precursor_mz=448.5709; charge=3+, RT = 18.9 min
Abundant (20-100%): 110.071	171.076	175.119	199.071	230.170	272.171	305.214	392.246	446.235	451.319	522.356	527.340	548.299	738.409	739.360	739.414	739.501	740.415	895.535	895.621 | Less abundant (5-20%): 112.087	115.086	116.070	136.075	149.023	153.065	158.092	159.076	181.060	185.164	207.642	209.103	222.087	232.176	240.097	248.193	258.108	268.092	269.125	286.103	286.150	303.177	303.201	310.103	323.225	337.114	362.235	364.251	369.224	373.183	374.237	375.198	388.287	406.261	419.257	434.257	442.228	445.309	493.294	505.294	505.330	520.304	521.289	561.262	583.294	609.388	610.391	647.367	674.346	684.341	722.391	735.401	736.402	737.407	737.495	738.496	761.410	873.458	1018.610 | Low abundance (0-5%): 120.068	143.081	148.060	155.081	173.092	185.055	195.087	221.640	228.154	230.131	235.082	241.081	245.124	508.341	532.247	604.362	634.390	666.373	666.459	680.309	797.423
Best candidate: (tmtpro)-NEVNHAAER, probability 99%
Modifications: a TMTpro tag on the N-terminus
Elemental formula: C49[13C]7H91N17[15N]2O19
Monoisotopic mass: 1342.6914 Da
Mass error: -0.4 ppm
Share of listed intensity explained: 23%
Bond coverage: 7 of 8
Species: Mus musculus
Fragment annotation: imm. H 110.071, imm. R-NH3 112.087, y1-NH3 158.092, y1 175.119, y2-H2O 286.150, tag ion 305.214, y3 375.198, b1 419.257, y4 446.235, a2 520.304, b2 548.299, y5 583.294, b3 647.367, y6-NH3 680.309, b4 761.410

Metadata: The biological material was derived from Mus musculus. Sample conditions: material: chondrocytes; extract: total protein (unenriched); fraction: 09. Digestion protease: trypsin. Acquisition was done on Orbitrap Fusion Lumos.